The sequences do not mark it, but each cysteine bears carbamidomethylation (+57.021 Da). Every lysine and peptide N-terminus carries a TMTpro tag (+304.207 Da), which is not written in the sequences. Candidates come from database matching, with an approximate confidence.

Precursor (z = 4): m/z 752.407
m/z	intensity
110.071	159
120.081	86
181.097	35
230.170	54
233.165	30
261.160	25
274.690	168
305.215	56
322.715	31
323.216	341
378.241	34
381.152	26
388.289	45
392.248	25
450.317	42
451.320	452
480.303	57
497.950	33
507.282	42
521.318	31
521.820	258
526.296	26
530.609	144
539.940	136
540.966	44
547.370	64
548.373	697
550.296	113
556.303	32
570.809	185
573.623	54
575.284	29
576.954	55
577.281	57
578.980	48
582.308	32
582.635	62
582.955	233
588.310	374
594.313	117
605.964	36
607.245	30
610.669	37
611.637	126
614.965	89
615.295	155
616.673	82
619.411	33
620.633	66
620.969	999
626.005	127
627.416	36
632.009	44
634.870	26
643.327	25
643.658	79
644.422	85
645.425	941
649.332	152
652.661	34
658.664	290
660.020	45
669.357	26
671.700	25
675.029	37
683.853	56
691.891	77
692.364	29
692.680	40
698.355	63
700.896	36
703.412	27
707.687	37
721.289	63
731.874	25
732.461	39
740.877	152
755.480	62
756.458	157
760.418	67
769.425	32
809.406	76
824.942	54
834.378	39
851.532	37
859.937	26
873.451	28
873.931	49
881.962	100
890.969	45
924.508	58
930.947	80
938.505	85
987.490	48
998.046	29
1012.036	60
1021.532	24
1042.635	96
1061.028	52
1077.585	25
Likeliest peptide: SLLNART(ph)PENHENLFLQPPK - confident
Modified residues: phosphorylation on T7
Chemical formula: C119[13C]14H215N32[15N]4O40P
Backbone bonds with an ion: 14 of 19
Source protein: Lysine-specific demethylase 3B (KDM3B, Q7LBC6)
Peak identities: imm. H = 110.071 | imm. F = 120.081 | LF-CO internal = 233.165 | LF internal = 261.160 | y2 2+ = 274.690 | intact tag = 305.215 | y3 2+ = 323.216 | ENH internal = 381.152 | b1 = 392.248 | y1 = 451.320 | b6 2+ = 480.303 | b7-H3PO4 2+ = 521.820 | b11 3+ = 539.940 | y2 = 548.373 | b7 2+ = 570.809 | b12 3+ = 582.955 | PENHE internal = 607.245 | b13 3+ = 620.969 | y3-H2O = 627.416 | b9-H3PO4 2+ = 634.870 | y3 = 645.425 | b14 3+ = 658.664 | b9 2+ = 683.853 | b10-H3PO4 2+ = 691.891 | b15 3+ = 707.687 | PENHEN internal = 721.289 | b10-H2O 2+ = 731.874 | b4 = 732.461 | b10 2+ = 740.877 | y4-NH3 = 756.458 | b11-H3PO4 2+ = 760.418 | b11 2+ = 809.406 | b12-H3PO4 2+ = 824.942 | b12 2+ = 873.931 | b13-H3PO4 2+ = 881.962 | b13 2+ = 930.947 | b14-H3PO4 2+ = 938.505 | b14 2+ = 987.490 | b15-H3PO4 2+ = 1012.036 | b7-H3PO4 = 1042.635 | b15 2+ = 1061.028

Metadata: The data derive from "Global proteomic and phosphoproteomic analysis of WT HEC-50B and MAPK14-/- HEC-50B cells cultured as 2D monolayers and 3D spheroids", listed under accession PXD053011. The sample derives from Homo sapiens. The sample: strain: HEC-50B; material: cells; time: 12 days culture; extract: phosphopeptides (Fe-NTA enrichment); mixed conditions: wild type and MAPK14 knockout, 2D monolayer and 3D spheroid; fraction: 1. enzyme=trypsin. Mass spectrometer Orbitrap Exploris 480, fragmentation HCD.